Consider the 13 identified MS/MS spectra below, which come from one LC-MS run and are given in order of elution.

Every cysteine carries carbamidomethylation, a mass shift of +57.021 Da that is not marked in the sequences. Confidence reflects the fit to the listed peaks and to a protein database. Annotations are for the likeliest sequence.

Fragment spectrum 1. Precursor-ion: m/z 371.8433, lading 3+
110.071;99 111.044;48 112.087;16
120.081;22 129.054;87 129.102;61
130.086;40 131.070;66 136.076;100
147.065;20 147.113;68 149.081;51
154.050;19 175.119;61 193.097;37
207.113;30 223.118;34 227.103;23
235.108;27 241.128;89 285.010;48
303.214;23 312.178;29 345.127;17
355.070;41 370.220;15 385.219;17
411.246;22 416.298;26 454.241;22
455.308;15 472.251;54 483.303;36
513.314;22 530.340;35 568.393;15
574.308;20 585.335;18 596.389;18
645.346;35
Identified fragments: imm(Y) (136.076), imm(H) (110.071), y1 (175.119), y5 (645.346), y2 (312.178), y3 (411.246), y4 (574.308), imm(R-17) (112.087)
Best match: SM[+15.9949]AYAYVHR - firm
Error: +0.7 ppm; Protein's organism: Dehalobacter restrictus
Apparently also in the isolation window: REVSLNIKR, charge 3, m/z 372.23; its peaks: y2 (303.214), b3 (385.219), y3 (416.298), b4 (472.251), y4 (530.340), b5 (585.335)

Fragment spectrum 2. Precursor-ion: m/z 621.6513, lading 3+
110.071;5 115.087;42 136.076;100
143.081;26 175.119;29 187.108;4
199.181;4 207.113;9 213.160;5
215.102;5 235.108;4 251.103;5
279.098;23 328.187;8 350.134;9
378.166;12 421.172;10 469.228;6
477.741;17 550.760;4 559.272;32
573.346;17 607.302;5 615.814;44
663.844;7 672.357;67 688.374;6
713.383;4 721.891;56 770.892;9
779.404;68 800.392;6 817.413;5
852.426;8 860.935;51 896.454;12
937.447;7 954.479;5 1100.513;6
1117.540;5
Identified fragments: imm(Y) (136.076), y12^2 (779.404), y10^2 (672.357), y11^2 (721.891), y13^2 (860.935), y9^2 (615.814), a2 (115.087), y8^2 (559.272), y1 (175.119), b2 (143.081), int(YD) (279.098), y7^2 (477.741), y4 (573.346), y14^2 (896.454), int(YDV) (378.166), b4 (421.172), y12-17^2 (770.892), int(AYD) (350.134), int(AY-28) (207.113), int(DVL) (328.187), y13-17^2 (852.426), y10-17^2 (663.844), y7-17 (937.447), y8-17 (1100.513), y5 (688.374), y7-17^2 (469.228), y6-17 (800.392), int(YD-28) (251.103), y9-17^2 (607.302), imm(H) (110.071), y7 (954.479), int(DV) (215.102), int(VL) (213.160), y8 (1117.540), y6 (817.413), y8-17^2 (550.760), y11-17^2 (713.383), int(AY) (235.108), int(DV-28) (187.108)
Best match: AAYDVLLYHEDEIRR - firm
Error: -0.1 ppm; Protein's organism: Dehalobacter restrictus

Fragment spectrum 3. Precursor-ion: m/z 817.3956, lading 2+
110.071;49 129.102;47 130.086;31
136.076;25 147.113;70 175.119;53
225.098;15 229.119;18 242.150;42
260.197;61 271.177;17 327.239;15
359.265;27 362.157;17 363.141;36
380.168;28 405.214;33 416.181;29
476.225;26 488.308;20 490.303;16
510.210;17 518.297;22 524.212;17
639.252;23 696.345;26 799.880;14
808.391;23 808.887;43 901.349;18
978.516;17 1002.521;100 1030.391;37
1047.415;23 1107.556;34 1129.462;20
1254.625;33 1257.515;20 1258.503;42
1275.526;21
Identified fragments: y1 (147.113), y2 (260.197), imm(H) (110.071), y1-18 (129.102), p-17^2 (808.887), b10-17 (1258.503), b8-17 (1030.391), b3-17 (363.141), y9 (1107.556), y10 (1254.625), y1-17 (130.086), b3 (380.168), y3 (359.265), y11^2 (696.345), p-18^2 (808.391), b5-17 (639.252), b8 (1047.415), b10 (1275.526), b9-17 (1129.462), y4 (488.308), b10-18 (1257.515), int(EV) (229.119), b7-17 (901.349), b8^2 (524.212), y8 (978.516), b3-18 (362.157), b4-17 (510.210), b2-18 (225.098)
Best match: QNHFEFDEVEVLK - firm
Error: -1.1 ppm; Protein's organism: Dehalobacter restrictus

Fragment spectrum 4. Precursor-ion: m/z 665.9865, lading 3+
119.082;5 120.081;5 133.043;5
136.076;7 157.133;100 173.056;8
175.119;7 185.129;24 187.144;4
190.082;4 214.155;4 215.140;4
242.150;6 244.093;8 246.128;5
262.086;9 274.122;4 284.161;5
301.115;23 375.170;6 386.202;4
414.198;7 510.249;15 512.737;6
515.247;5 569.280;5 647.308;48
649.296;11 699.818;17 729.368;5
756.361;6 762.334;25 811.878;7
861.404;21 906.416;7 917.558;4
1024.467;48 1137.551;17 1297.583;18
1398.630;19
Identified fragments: a2 (157.133), y5 (647.308), y8 (1024.467), y6 (762.334), b2 (185.129), int(GDQ) (301.115), y7 (861.404), y11 (1398.630), y10 (1297.583), y11^2 (699.818), y9 (1137.551), y4 (510.249), y10^2 (649.296), int(TC) (262.086), int(GD) (173.056), int(DQ) (244.093), imm(Y) (136.076), y15^2 (906.416), int(IGDQ) (414.198), y13-17^2 (811.878), y1 (175.119), int(LTC) (375.170), y8^2 (512.737), y12^2 (756.361), b3 (242.150), int(CI-28) (246.128), y9^2 (569.280), imm(C(cam)) (133.043), imm(F) (120.081), int(CI) (274.122), int(LT) (215.140), a3 (214.155), int(LT-28) (187.144)
Best match: AIGDQLTCIYVDHGFMR - firm
Error: +1.7 ppm; Protein's organism: Dehalobacter restrictus

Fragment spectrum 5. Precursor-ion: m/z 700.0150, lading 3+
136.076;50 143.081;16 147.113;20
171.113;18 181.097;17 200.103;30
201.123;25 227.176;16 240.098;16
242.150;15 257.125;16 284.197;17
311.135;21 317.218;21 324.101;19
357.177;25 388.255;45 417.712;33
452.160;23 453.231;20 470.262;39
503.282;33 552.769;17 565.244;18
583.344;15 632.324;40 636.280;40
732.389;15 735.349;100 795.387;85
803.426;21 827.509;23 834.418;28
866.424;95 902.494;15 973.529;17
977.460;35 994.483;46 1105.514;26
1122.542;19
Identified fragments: b6 (735.349), y8 (866.424), y7 (795.387), imm(Y) (136.076), y9 (994.483), y4 (388.255), b5 (636.280), y6 (632.324), y9-17 (977.460), y5 (503.282), int(AQ) (200.103), b7 (834.418), y10-17 (1105.514), int(DAGL) (357.177), b3 (452.160), y3 (317.218), y1 (147.113), b2 (324.101), y10 (1122.542), int(AV) (171.113), b4 (565.244), y10-18^2 (552.769), int(LAV) (284.197), int(AA) (143.081), int(QQ) (257.125), int(QL) (242.150)
Best match: YCQLAVVAAQQAYEDAGLK - firm
Error: +1.5 ppm; Protein's organism: Dehalobacter restrictus

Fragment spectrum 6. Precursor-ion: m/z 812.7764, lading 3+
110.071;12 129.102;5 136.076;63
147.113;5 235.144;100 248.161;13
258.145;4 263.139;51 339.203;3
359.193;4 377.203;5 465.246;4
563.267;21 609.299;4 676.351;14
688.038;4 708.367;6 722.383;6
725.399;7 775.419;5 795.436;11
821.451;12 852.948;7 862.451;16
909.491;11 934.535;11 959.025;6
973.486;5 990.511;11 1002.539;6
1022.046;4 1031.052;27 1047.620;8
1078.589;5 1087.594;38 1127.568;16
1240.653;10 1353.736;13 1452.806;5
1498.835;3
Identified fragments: a2 (235.144), imm(Y) (136.076), b2 (263.139), y20^2 (1087.594), y19^2 (1031.052), y5 (563.267), y10 (1127.568), y8 (862.451), y6 (676.351), y12 (1353.736), y2 (248.161), imm(H) (110.071), y16^2 (909.491), y14^2 (795.436), y9 (990.511), y11 (1240.653), y15^2 (852.948), y20^3 (725.399), y18^2 (1002.539), y17^2 (959.025), y20-18^2 (1078.589), y7 (775.419), y9-17 (973.486), y3 (377.203), y1 (147.113), y1-18 (129.102), y13 (1452.806), int(VLDH) (465.246), b19-17^2 (1022.046), y3-18 (359.193), int(LGS) (258.145)
Best match: YVLGSVLDHVLLHQSVIGEETK - firm
Error: +0.6 ppm; Protein's organism: Dehalobacter restrictus

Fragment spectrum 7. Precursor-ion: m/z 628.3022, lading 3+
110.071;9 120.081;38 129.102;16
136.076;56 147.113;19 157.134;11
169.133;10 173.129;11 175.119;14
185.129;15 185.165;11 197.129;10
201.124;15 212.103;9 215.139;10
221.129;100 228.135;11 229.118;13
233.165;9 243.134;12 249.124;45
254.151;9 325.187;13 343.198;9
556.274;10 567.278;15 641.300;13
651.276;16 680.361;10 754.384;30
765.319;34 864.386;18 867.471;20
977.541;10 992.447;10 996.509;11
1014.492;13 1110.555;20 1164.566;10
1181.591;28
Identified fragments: imm(Y) (136.076), y6 (765.319), y7 (864.386), y5 (651.276), a2 (201.124), y1 (175.119), b2 (229.118), y8 (992.447)
Best match: IDVSAYLEQVNSEMER - good
Error: +3.7 ppm; Protein's organism: Dehalobacter restrictus

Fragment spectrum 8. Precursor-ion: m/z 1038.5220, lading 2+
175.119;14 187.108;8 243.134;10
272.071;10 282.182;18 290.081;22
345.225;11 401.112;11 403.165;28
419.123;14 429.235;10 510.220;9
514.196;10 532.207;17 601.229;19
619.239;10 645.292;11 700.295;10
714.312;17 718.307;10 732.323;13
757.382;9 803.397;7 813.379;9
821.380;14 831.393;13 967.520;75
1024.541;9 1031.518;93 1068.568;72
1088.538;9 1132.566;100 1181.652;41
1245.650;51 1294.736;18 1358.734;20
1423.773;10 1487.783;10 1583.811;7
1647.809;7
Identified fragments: y10 (1132.566), y9 (1031.518), y9-64 (967.520), y10-64 (1068.568), y11 (1245.650), y11-64 (1181.652), int(IEC) (403.165), int(EC) (290.081), y12 (1358.734), y12-64 (1294.736), b3-18 (282.182), int(IECE) (532.207), int(ECE) (419.123), y7 (821.380), y1 (175.119), b7 (831.393), int(ECE-18) (401.112), y3 (345.225), y13-64 (1423.773), b4 (429.235), b6-18 (700.295), y13 (1487.783), int(IE) (243.134), b6 (718.307), int(EC-18) (272.071), b7-18 (813.379), y7-64 (757.382), b2 (187.108), a7 (803.397), y14 (1647.809), y14-64 (1583.811)
Best match: VSIECELITPIAM[+15.9949]EEGLR - firm
Error: +0.8 ppm; Protein's organism: Dehalobacter restrictus

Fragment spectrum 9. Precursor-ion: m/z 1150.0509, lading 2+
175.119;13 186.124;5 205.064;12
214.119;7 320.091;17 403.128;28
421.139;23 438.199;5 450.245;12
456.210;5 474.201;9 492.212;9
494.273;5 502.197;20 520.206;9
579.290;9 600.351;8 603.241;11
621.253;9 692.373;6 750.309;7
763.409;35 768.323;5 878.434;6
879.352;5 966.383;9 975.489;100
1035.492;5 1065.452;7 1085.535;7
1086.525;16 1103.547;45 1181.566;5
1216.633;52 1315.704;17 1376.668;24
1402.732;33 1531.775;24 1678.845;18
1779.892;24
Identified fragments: y8 (975.489), y10 (1216.633), y9 (1103.547), y6 (763.409), y12 (1402.732), b4-18 (403.128), y13 (1531.775), y15 (1779.892), b4 (421.139), b5-18 (502.197), y14 (1678.845), b3 (320.091), y11 (1315.704), y9-17 (1086.525), y1 (175.119), b2 (205.064), y3 (450.245), b6-18 (603.241), b6 (621.253), a5 (492.212), y4 (579.290), b5 (520.206), b9-18 (966.383), y9-18 (1085.535), b10-18 (1065.452), b7-18 (750.309), y5 (692.373), y7 (878.434), b5-64 (456.210), b8-18 (879.352), b7 (768.323)
Best match: M[+15.9949]GDTVTFESVIQPDALEFQR - firm
Error: +1.5 ppm; Protein's organism: Dehalobacter restrictus

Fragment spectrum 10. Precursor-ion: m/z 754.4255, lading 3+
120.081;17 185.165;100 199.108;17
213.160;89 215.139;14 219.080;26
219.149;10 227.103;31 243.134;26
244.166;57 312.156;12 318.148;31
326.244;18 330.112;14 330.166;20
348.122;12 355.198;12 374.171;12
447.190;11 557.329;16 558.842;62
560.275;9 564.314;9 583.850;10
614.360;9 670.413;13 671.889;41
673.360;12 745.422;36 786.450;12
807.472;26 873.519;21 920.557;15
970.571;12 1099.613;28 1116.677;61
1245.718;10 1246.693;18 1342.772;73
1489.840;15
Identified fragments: a2 (185.165), b2 (213.160), y12 (1342.772), y10^2 (558.842), y10 (1116.677), y2 (244.166), y12^2 (671.889), y13^2 (745.422), int(PE) (227.103), int(SMV) (318.148), y7 (807.472), int(SM) (219.080), int(LE) (243.134), int(LES) (330.166), b3 (326.244), int(PE-28) (199.108), imm(F) (120.081), y5 (557.329), y8 (920.557), y13 (1489.840), int(ESM-18) (330.112), int(LE-28) (215.139), y6 (670.413), int(ESM) (348.122), y3-18 (355.198), int(LES-18) (312.156), y14-17^2 (786.450), int(FPE) (374.171), b6 (673.360), int(ESMV) (447.190), y11 (1245.718), y11-18^2 (614.360)
Best match: VILESMVFPEPVIHIAIEPK - firm
Error: +0.2 ppm; Protein's organism: Dehalobacter restrictus

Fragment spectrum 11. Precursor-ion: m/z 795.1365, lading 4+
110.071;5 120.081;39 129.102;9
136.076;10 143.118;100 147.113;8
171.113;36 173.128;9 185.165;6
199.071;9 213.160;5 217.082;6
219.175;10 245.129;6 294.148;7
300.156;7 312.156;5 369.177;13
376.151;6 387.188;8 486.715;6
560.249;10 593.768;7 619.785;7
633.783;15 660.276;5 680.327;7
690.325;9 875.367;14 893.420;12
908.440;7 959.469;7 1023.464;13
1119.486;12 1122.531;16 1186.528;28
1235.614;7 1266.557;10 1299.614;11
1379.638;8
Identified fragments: a2 (143.118), imm(F) (120.081), b2 (171.113), y9 (1186.528), y9-64 (1122.531), b4-18 (369.177), y8 (1023.464), y22^3 (893.420), y10 (1299.614), imm(Y) (136.076), int(ES-18) (199.071), y1-18 (129.102), b4 (387.188), y1 (147.113), y8-64 (959.469), y5 (680.327), y10-64 (1235.614), b3 (300.156), y2 (294.148), y7 (908.440), y9^2 (593.768), int(PYD) (376.151), int(ES) (217.082), int(PF) (245.129), int(PYDHF) (660.276), imm(H) (110.071)
Best match: GLESIPYDHFGSAPFFLIYDLDKEEM[+15.9949]K - good
Error: +3.7 ppm; Protein's organism: Dehalobacter restrictus

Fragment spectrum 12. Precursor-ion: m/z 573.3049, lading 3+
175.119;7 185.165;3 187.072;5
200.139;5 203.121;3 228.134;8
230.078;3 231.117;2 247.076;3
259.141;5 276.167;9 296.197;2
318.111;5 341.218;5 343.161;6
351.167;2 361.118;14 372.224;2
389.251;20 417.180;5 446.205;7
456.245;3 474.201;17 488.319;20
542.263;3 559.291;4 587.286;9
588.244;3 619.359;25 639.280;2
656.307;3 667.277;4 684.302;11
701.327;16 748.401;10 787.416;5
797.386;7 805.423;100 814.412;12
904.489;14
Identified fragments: y7 (805.423), y5 (619.359), y3 (389.251), y4 (488.319), b4 (474.201), b6 (701.327), y8 (904.489), b3 (361.118), b7 (814.412), b6-17 (684.302), y6 (748.401), b5 (587.286), y2 (276.167), int(NL) (228.134), y1 (175.119), a4 (446.205), b7-17 (797.386), int(DNL) (343.161), int(NL-28) (200.139), int(VGEM) (417.180), int(NLI) (341.218), int(GEM) (318.111), int(GE) (187.072), y2-17 (259.141), y7-18 (787.416), a5 (559.291), int(MV-28) (203.121), b2 (247.076), int(DNLI) (456.245), int(DN) (230.078), int(MV) (231.117), y3-17 (372.224)
Best match: MDNLINLVGEMVITR - firm
Error: +1.5 ppm; Protein's organism: Dehalobacter restrictus

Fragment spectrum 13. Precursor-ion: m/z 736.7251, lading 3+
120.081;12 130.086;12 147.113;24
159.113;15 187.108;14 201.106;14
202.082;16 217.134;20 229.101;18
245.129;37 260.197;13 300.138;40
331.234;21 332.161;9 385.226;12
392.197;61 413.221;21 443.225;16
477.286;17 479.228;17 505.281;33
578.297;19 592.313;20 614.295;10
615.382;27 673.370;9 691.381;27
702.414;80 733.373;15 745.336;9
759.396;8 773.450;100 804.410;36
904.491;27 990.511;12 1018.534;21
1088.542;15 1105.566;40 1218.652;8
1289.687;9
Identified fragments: y8 (773.450), y7 (702.414), int(PFF) (392.197), y11 (1105.566), int(PMA) (300.138), int(PF) (245.129), int(PFFI) (505.281), b6 (691.381), y6 (615.382), y9 (904.491), y1 (147.113), y10 (1018.534), y3 (331.234), b4-18 (413.221), int(PF-28) (217.134), b5 (578.297), int(PM) (229.101), int(SPFF) (479.228), int(SN) (202.082), int(PFFIPM) (733.373), a2 (159.113), y11-17 (1088.542), b2 (187.108), int(PM-28) (201.106), y2 (260.197), b9 (990.511), y1-17 (130.086), imm(F) (120.081), int(PMAISN) (614.295), int(SPF) (332.161), y13 (1289.687), b6-18 (673.370), y12 (1218.652), y15^2 (759.396)
Best match: VSPFFIPMAISNMASGNIAIK - firm
Error: +2.4 ppm; Protein's organism: Dehalobacter restrictus

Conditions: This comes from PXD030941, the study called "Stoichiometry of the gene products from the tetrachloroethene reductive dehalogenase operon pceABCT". The sample analysed here came from Dehalobacter restrictus. The enzyme used for digestion was trypsin. For these measurements the instrument was Orbitrap Exploris 480 and fragmentation was done by HCD.